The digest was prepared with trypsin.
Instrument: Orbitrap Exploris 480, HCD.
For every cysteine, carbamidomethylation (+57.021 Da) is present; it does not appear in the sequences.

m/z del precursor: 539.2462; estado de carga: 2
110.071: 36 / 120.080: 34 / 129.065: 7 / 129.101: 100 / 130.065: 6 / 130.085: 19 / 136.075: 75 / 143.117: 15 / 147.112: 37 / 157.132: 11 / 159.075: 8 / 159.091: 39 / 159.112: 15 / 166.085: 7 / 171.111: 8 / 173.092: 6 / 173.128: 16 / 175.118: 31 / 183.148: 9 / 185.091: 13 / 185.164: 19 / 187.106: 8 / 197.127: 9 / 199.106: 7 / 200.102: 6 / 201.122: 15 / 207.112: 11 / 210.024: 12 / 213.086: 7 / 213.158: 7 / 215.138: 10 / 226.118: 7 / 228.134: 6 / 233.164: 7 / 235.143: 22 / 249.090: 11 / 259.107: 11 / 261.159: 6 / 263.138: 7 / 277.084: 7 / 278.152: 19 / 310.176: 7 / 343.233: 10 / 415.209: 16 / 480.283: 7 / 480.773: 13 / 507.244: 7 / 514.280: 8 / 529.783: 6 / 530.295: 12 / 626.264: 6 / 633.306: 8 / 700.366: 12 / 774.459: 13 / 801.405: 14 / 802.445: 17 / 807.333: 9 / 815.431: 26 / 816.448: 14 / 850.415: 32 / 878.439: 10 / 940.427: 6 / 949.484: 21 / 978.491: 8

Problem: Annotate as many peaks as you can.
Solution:
| m/z | ion |
|---|---|
| 147.112 | y1 |
| 278.152 | y2 |
| 415.209 | y3 |
| 514.280 | y4 |
| 801.405 | y6 |
| 277.084 | b2 |
| 129.101 | y1-18 |
| 130.085 | y1-17 |
| 213.086 | b2-64 |
| 249.090 | a2 |
| 507.244 | precursor-64^2+ |
| 110.071 | H immonium |
| 159.091 | W immonium |

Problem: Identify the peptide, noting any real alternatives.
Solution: {"M(+15.99)ETWVHMK": "99%"}

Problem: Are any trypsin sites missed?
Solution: Count: 0.